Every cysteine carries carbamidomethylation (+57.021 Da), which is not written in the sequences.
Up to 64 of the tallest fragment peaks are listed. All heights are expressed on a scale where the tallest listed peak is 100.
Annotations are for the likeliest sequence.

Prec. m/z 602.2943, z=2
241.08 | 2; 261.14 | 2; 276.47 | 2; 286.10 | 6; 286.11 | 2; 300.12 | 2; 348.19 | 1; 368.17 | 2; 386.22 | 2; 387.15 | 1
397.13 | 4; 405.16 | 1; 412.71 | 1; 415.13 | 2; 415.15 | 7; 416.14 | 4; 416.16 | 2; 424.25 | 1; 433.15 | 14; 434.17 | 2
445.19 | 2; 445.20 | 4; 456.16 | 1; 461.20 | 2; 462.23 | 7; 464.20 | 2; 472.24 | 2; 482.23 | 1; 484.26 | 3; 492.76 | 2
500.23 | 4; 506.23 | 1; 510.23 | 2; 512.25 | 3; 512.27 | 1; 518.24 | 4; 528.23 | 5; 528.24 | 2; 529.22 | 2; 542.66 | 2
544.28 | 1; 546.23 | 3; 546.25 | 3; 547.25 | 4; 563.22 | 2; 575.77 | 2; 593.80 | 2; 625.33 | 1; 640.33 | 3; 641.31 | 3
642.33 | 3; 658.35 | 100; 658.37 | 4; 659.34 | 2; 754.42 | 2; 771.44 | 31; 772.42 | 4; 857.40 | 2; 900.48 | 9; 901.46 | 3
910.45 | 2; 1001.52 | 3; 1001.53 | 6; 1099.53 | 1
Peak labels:
348.19: y3
462.23: y4
658.35: y6
771.44: y7
386.22: y7 2+
900.48: y8
1001.52: y9
433.15: b4
546.23: b5
445.20: y4-NH3
544.28: y5-NH3
640.33: y6-H2O
641.31: y6-NH3
754.42: y7-NH3
492.76: y9-NH3 2+
286.11: b3-H2O
415.15: b4-H2O
528.23: b5-H2O
405.16: a4
518.24: a5
424.25: int(LPVN)
512.25: int(PVNSN)
Plausible peptides:
1. DSTELPVNSNK	confident, 99%
Share of listed intensity explained: 67% | Bond coverage: 6 of 10 | From protein: Glutamine synthetase (glnA, A0A290MIA0) | Location: 154-164 | Species: Caulobacter vibrioides | Precursor neutral mass: 1202.574 Da | Peptide ends: one end was not made by the enzyme | Residues the ladder does not order: D1-S2, P6-V7, S9-K11

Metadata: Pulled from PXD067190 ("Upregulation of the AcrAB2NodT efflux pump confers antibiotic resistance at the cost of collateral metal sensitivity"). The sample under study is from Caulobacter vibrioides. Sample conditions: material: whole cells (total protein fraction). The digesting enzyme was trypsin. Instrument of acquisition: timsTOF Pro.